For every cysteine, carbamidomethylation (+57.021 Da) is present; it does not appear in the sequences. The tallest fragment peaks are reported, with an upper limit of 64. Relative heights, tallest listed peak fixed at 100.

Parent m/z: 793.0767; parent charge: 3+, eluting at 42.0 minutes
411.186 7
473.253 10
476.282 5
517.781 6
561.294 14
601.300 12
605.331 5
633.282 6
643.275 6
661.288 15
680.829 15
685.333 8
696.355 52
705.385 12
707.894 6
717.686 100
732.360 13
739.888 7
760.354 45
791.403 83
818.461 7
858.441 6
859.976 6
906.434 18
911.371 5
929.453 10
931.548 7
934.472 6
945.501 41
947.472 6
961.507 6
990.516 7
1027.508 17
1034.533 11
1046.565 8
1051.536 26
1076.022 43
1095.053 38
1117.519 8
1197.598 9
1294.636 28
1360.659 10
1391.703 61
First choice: LLPPTDSYVPPYKDPWRFW
ID confidence: 90%
Other candidates: none
PTMs: none | Elemental formula: C118H161N25O28 | Theoretical neutral mass: 2376.1943 Da | Share of listed intensity explained: 55% | Cleavages seen: 8 of 18 | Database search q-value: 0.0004
Peak labels: 601.30 internal-PPYKD, 661.29 internal-PPTDSY, 696.36 y10++, 717.69 y17+++, 791.40 y5, 906.43 y6, 1027.51 y16++, 1034.53 y7, 1076.02 y17++, 1197.60 y8, 1294.64 y9, 1391.70 y10

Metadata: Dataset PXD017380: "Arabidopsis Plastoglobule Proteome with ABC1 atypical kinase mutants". Source organism: Arabidopsis thaliana. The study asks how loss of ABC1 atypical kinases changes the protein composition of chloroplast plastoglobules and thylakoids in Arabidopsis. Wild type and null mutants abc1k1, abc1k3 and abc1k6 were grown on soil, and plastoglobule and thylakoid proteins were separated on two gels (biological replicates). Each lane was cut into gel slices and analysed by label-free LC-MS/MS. Sample details: strain: Col-0; time: 2.5 weeks growth; medium: soil, 16 hour photoperiod. Proteolysis was carried out with trypsin. MS instrument: Q Exactive.